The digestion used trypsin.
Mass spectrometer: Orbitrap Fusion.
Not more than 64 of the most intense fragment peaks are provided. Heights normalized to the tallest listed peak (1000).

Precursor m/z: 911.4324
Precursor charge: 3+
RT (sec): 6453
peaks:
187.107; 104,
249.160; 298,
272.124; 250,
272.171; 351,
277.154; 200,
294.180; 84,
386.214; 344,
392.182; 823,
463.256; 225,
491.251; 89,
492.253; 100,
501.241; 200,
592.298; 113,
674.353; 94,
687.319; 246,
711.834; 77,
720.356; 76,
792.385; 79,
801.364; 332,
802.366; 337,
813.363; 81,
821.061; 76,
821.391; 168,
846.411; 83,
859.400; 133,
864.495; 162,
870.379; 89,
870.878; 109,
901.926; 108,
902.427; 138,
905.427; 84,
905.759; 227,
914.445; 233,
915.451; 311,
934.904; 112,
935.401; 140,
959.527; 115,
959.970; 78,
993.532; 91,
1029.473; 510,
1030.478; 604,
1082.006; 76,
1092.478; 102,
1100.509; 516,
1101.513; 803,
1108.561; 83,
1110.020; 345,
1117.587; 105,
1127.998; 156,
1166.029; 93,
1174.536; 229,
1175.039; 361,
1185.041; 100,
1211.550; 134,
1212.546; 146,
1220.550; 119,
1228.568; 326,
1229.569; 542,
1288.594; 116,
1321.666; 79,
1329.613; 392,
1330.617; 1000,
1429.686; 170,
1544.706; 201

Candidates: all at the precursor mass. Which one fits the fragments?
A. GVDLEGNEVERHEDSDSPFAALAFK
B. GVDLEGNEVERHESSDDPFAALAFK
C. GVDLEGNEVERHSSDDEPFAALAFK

Option: C; peptide: GVDLEGNEVERHSSDDEPFAALAFK. b and y ions matched in the spectrum: 10 for A, 10 for B and 14 for C.

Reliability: firm
Annotated peaks:
mz,ion
294.180,y2
864.495,y8
993.532,y9
1108.561,y10
959.970,y17++
1110.020,y20++
1174.536,y21++
821.061,y22+++
1288.594,y23++
859.400,y23+++
272.124,b3
711.834,b13++
870.379,b16++
934.904,b17++
1092.478,b20++
1127.998,b21++
277.154,y2-NH3
901.926,y16-NH3++
1101.513,y20-NH3++
1166.029,y21-NH3++
1329.613,y24-NH3++
1211.550,b23-NH3++
905.427,p-H2O+++
905.759,p-NH3+++
821.391,y22+++ isotope
870.878,b16++ isotope
902.427,y16-NH3++ isotope
935.401,b17++ isotope
1175.039,y21++ isotope